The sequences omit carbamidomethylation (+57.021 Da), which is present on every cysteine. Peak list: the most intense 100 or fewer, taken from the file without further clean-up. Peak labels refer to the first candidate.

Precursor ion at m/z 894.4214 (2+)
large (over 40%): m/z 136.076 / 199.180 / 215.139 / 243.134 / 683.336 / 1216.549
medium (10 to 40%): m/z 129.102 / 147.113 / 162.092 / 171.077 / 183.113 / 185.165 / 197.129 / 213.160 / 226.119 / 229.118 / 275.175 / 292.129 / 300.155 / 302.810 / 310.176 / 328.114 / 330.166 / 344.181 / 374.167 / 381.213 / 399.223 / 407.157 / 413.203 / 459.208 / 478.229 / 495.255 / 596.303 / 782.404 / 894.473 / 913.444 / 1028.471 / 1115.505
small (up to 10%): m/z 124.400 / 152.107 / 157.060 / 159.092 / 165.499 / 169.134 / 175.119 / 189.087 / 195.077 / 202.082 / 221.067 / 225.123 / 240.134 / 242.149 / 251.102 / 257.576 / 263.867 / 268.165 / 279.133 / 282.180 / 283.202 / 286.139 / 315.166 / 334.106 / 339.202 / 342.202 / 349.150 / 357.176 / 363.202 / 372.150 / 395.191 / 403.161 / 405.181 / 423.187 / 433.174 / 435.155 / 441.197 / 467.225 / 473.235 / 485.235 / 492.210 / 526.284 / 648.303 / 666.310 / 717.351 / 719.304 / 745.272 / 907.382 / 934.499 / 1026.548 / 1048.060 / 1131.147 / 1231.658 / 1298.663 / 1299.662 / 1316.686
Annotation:
147.113 → y1 +K
310.176 → y2 +Y
381.213 → y3 +A
495.255 → y4 +N
596.303 → y5 +T
683.336 → y6 +S
782.404 → y7 +V
913.444 → y8 +M
1028.471 → y9 +D
1115.505 → y10 +S
1216.549 → y11 +T
243.134 → b2 +LE
344.181 → b3 +T
459.208 → b4 +D
129.102 → y1-H2O
363.202 → y3-H2O
478.229 → y4-NH3
666.310 → y6-NH3
225.123 → b2-H2O
441.197 → b4-H2O
215.139 → a2
171.077 → internal TS-H2O
189.087 → internal TS
229.118 → internal DL
330.166 → internal TDL
334.106 → internal SDM
349.150 → internal NAY
374.167 → internal STNA
433.174 → internal SDMV
435.155 → internal TSDM
136.076 → imm Y
Ranked matches:
* LETDLTSDMVSTNAYK (99%)
PTMs: none
Formula: C75H122N18O30S
Calculated mass: 1786.8295 Da
Matched intensity: 56%
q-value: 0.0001
From protein: Phenylalanine--tRNA ligase alpha subunit (FRS2, P15625)
Order not fixed by the main ion series: L1-E2

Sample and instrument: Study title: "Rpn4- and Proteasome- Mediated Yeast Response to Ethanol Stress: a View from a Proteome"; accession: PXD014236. Derived from Saccharomyces cerevisiae. Baker's yeast strains (wild type, RPN4 deletion, and reduced-proteasome PRE1 promoter mutant) were exposed briefly to ethanol. The proteomes were compared to see how the ubiquitin-proteasome system and Rpn4 shape the ethanol stress response. Conditions of this sample: medium: YPD. Cleavage enzyme: trypsin. These spectra were measured on Q Exactive HF.